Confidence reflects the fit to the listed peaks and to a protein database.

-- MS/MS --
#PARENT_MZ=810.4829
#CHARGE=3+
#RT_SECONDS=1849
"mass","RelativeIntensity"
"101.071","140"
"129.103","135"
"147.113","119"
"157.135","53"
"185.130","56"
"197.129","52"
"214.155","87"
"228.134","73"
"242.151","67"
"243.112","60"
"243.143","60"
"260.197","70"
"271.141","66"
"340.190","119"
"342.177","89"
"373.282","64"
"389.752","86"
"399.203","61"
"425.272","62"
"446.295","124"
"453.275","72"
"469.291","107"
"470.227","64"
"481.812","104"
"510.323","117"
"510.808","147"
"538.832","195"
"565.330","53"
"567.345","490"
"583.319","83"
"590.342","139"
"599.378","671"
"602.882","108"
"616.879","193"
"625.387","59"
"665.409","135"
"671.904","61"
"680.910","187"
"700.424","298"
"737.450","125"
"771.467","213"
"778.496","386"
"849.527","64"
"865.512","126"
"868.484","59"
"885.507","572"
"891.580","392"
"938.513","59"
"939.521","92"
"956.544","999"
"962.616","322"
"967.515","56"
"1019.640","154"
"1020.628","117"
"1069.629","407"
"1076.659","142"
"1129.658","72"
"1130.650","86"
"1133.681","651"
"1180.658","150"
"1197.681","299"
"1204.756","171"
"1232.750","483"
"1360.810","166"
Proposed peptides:
1. IAQRPVIIAGGGVQIANATPELIK (99%)
Mods: none
Molecular formula: C109H189N31O31
Backbone bonds with an ion: 19 of 23
Taxon: Methanococcus maripaludis
Measured neutral mass: 2428.427 Da
What each peak is:
- 101.071: imm. Q
- 129.103: y1-H2O
- 147.113: y1
- 157.135: a2
- 185.130: b2
- 197.129: internal-PV
- 214.155: internal-QI-CO
- 228.134: internal-VQ
- 242.151: internal-QI
- 243.112: internal-AGGG
- 260.197: y2
- 271.141: internal-GGGV
- 340.190: internal-PEL
- 342.177: internal-GGVQ
- 373.282: y3
- 389.752: b7++
- 446.295: b8++
- 453.275: internal-PELI
- 469.291: b4
- 481.812: b9++
- 510.323: b10++
- 538.832: b11++
- 567.345: b12++
- 590.342: y11-H2O++
- 599.378: y5
- 616.879: b13++
- 665.409: b6
- 671.904: b14-H2O++
- 680.910: b14++
- 700.424: y6
- 737.450: b15++
- 771.467: y7
- 778.496: b7
- 865.512: b18++
- 868.484: y8-NH3
- 885.507: y8
- 891.580: b8
- 939.521: y9-NH3
- 956.544: y9
- 962.616: b9
- 1019.640: b10
- 1069.629: y10
- 1076.659: b11
- 1133.681: b12
- 1180.658: y11-NH3
- 1197.681: y11
- 1204.756: a13
- 1232.750: b13
- 1360.810: b14

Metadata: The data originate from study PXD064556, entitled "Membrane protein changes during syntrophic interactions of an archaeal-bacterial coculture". Species listed for the study: Nitratidesulfovibrio vulgaris str. Hildenborough and Methanococcus maripaludis S2. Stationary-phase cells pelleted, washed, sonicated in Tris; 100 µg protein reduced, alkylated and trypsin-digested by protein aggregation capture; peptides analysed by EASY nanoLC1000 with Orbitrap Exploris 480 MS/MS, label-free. Conditions of this sample: treatment: monoculture; material: whole cells; medium: CCMA medium, anaerobic, 37 °C; time: stationary phase. For digestion, trypsin was used. Precursors were fragmented using HCD; instrument: Orbitrap Exploris 480.